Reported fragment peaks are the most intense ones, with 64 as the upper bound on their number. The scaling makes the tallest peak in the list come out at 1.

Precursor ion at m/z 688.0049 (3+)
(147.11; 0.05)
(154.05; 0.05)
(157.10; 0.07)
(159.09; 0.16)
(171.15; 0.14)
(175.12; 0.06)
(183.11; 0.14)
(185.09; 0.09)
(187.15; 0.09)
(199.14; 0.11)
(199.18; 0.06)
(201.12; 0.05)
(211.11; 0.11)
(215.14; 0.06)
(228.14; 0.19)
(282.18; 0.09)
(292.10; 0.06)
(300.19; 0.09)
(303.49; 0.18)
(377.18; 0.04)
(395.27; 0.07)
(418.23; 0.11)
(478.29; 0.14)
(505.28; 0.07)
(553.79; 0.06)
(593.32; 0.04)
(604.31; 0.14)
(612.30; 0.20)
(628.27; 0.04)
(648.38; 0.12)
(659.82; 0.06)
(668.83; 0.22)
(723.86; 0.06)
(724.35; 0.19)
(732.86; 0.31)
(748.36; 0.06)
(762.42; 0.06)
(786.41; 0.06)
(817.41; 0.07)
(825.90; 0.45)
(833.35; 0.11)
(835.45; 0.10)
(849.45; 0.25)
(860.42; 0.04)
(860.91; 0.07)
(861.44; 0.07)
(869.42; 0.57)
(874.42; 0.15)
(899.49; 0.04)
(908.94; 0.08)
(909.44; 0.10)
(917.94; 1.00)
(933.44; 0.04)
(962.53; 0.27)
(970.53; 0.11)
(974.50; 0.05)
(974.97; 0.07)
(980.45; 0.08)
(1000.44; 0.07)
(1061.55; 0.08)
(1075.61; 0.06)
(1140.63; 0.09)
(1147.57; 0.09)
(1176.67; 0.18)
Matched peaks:
y1	175.12
y3	478.29
y4	593.32
y6	835.45
y6++	418.23
y9++	553.79
y10++	604.31
y11++	668.83
y12++	732.86
y13++	825.90
y14++	869.42
y15++	917.94
y15+++	612.30
y16++	974.97
b2	228.14
y7-NH3	933.44
y11-H2O++	659.82
y12-H2O++	723.86
y12-NH3++	724.35
y14-H2O++	860.42
y14-NH3++	860.91
y15-H2O++	908.94
b2-NH3	211.11
int GV	157.10
int PS	185.09
int PSWQE	628.27
Imm-W	159.09
y15-H2O++ isotope	909.44
Peptide call: LNPSWQETGVDIEDRFR (prob. 99%)
PTMs: none; Calculated mass: 2060.9916 Da; Precursor mass error: +0.6 ppm; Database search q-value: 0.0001; Residues whose order the peaks leave open: G9-D11, I12-E13, R15-F16
Likely co-fragmented peptide: VVTIISNPLQYK, 2+, precursor 687.90. Ions: y1 147.11, b2 199.14, b3 300.19, y5 648.38, y6 762.42, y7 849.45, y8 962.53, y9 1075.61, y10 1176.67

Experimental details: Sample source (organism): Drosophila melanogaster. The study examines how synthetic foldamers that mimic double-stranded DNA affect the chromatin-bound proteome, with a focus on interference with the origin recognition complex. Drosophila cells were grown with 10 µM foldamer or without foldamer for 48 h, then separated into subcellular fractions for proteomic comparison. The peptides come from proteins digested with trypsin. Fragmentation by HCD; spectra measured on Q Exactive HF.